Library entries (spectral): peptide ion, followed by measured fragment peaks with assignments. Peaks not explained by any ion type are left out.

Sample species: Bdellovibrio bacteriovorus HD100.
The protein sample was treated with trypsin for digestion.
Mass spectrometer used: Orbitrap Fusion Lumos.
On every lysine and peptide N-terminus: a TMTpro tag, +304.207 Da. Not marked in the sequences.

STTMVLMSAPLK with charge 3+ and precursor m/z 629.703
305.214 37 intact tag
331.231 103 y3^2
451.319 385 y1
564.403 151 y2
576.331 46 b3-18
594.340 106 b3
661.455 999 y3
697.382 25 a4
725.381 331 b4
819.521 30 y5
824.449 357 b5
937.535 94 b6
Certainty: 0.99